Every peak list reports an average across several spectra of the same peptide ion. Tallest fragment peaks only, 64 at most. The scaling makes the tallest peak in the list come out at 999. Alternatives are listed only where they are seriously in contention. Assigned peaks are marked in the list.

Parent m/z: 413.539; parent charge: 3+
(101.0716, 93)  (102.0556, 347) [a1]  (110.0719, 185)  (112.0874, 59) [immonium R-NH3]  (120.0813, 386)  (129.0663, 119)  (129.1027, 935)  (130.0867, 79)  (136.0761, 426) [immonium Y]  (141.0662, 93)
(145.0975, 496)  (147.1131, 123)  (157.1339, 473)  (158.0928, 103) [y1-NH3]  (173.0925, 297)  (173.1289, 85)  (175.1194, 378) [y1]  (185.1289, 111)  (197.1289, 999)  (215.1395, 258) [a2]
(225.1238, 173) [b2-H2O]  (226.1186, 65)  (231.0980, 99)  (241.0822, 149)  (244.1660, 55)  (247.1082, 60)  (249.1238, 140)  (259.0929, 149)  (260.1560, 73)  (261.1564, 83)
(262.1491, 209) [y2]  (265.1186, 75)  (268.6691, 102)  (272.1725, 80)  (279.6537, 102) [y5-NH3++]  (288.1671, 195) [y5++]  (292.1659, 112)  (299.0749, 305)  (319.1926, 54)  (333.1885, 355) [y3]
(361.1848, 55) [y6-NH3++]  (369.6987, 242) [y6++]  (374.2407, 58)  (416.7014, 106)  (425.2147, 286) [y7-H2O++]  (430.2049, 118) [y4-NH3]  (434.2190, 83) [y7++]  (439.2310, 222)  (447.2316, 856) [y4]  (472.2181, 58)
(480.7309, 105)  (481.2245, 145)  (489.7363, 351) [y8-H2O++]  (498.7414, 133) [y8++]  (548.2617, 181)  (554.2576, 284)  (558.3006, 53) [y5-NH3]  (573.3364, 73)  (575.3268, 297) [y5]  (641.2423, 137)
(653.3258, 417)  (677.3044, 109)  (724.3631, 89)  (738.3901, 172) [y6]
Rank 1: ELEEYKNASR (firm)
Modifications: none | Formula: C52H83N15O20 | Monoisotopic mass: 1237.5939 Da | Explained intensity: 39% | Backbone bonds with an ion: 8 of 9 | Order not shown by the fragments: E1-L2

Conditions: The material is from Escherichia coli. The fragments were produced by HCD.